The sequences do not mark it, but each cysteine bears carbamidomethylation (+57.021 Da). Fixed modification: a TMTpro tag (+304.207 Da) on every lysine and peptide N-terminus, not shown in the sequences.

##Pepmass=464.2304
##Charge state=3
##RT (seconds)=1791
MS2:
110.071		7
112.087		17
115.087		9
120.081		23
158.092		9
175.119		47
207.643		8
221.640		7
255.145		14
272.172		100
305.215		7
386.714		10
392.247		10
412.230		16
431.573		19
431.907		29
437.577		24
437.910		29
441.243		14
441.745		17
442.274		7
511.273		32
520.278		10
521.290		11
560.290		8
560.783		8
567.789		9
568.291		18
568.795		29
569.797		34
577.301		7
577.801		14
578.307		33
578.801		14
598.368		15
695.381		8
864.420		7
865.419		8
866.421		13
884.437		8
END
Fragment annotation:
* 175.119 = y1
* 272.172 = y2
* 392.247 = b1
* 521.290 = b2
* 578.307 = b3
* 441.243 = b5^2
* 158.092 = y1-17
* 255.145 = y2-17
* 412.230 = y4-98
* 386.714 = y7-98^2
* 511.273 = b7-98^2
* 431.573 = precursor-98^3
* 112.087 = Imm-R-17
* 120.081 = Imm-F
* 305.215 = whole tag
* 431.907 = precursor-98^3+i
Peptide: SEGFRAS(+79.97)PR
ID confidence: very high
Molecular formula: C50[13C]7H93N16[15N]2O20P; Intensity explained: 55%; Protein match: Isoform 6 of Dystonin (DST, Q03001-11); Location: 71-79; Organism: Homo sapiens; Neutral mass: 1389.669 Da

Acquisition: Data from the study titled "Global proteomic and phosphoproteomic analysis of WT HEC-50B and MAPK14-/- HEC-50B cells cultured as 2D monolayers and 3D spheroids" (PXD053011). Sample source (organism): Homo sapiens. Sample conditions: strain: HEC-50B; material: cells; time: 12 days culture; extract: phosphopeptides (Fe-NTA enrichment); mixed conditions: wild type and MAPK14 knockout, 2D monolayer and 3D spheroid; fraction: 3. The digestion used trypsin. MS/MS on Orbitrap Exploris 480, fragmentation by HCD.